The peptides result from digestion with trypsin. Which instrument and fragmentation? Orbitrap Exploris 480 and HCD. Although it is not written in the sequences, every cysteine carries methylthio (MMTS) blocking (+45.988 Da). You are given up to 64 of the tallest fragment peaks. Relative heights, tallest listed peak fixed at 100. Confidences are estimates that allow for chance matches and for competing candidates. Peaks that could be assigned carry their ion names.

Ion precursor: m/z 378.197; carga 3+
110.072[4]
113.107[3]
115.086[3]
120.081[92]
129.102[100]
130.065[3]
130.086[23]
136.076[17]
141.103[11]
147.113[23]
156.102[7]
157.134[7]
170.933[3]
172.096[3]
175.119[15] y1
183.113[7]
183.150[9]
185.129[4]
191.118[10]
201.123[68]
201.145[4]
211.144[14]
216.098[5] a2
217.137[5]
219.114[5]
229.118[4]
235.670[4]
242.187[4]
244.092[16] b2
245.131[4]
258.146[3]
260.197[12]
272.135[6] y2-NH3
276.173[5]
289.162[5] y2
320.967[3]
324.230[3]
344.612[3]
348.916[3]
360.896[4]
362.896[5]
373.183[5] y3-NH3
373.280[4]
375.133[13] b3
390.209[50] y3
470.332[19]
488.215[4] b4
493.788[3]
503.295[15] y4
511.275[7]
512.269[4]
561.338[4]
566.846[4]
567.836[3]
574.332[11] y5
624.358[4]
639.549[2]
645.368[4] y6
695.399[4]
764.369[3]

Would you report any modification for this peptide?
None to report.

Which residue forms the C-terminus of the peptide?
Arginine, symbol R.

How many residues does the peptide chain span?
It has 10 residues.

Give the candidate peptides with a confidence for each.
NEMIAAITNR
Match confidence: 99%
Next best: none close

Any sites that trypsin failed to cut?
There are none.

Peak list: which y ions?
y1, y2, y3, y4, y5 and y6.

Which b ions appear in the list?
b2, b3 and b4.